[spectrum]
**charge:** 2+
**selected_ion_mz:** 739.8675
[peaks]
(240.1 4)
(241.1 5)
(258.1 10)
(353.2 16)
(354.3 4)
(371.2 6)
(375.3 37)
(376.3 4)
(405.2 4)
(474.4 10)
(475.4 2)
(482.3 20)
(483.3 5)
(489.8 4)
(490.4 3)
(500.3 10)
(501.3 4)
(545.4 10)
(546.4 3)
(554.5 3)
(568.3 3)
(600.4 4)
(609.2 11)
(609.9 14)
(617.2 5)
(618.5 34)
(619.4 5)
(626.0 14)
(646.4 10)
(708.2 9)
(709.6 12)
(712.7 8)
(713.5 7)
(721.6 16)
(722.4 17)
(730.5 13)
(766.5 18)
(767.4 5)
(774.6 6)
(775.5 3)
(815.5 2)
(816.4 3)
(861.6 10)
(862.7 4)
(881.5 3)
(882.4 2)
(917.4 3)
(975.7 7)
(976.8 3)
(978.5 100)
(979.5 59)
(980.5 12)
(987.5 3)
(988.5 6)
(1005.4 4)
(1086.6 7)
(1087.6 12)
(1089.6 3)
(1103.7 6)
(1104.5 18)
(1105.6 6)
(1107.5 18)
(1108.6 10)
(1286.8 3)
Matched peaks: 375.3 y3; 474.4 y4; 475.4 y4 isotope; 545.4 y5; 546.4 y5 isotope; 618.5 b5; 619.4 b5 isotope; 626.0 y11^2; 646.4 y6; 774.6 y7; 775.5 y7 isotope; 815.5 b7-H2O; 816.4 b7-NH3; 861.6 y8; 862.7 y8 isotope; 917.4 b8-NH3; 975.7 y9; 976.8 y9 isotope; 987.5 b9-H2O; 988.5 b9-NH3; 1005.4 b9; 1103.7 y10; 1104.5 b10; 1105.6 b10 isotope
ID: LDM(+15.99)QNSQTAVSLR - 99%
Calculated mass: 1477.7195 Da; Share of listed intensity explained: 31%; Protein match: Pericentrin (PCNT, O95613); Position in protein: 1683-1695; Stretches of unproven order: L1-D2, S11-R13

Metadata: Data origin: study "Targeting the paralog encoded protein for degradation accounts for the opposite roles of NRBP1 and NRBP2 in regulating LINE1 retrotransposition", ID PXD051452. The sample was prepared from Homo sapiens. Sample details: strain: MCF-7; material: cells; extract: immunoprecipitate, in-gel trypsin digest. For digestion, trypsin was used. Fragments were measured at unit resolution, so match them within 0.5 m/z.